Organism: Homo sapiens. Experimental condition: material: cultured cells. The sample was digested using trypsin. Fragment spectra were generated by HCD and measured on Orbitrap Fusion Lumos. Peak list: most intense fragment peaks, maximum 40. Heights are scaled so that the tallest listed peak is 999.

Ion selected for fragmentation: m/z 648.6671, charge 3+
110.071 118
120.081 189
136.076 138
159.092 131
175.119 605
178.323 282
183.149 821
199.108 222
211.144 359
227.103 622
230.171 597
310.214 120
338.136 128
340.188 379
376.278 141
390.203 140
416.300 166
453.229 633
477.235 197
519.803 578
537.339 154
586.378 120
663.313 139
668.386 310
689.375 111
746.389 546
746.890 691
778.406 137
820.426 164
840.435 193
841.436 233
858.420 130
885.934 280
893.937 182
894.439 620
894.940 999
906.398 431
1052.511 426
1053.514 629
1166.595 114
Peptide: (tmt)-C(cam)SWQDLK(tmt)DFMR
ID confidence: almost certain
Modifications: a TMT 6/10/11-plex tag on the N-terminus, carbamidomethylation on C1 and a TMT 6/10/11-plex tag on K7
Elemental formula: C80[13C]8H136N20[15N]2O23S2
Calculated mass: 1942.9799 Da
Intensity explained: 38%
Cleavages seen: 6 of 10
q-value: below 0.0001
Protein's organism: Homo sapiens
Stretches of unproven order: Q4-D5, L6-D8, F9-M10
Peak assignments:
mz,ion
120.081,imm F
159.092,imm W
175.119,y1
230.171,cleaved tag
390.203,b1
453.229,y3
477.235,b2
519.803,y6^2+
586.378,DLK(tmt) internal
663.313,b3
746.389,b8^2+
746.890,b8^2+ iso1
906.398,b5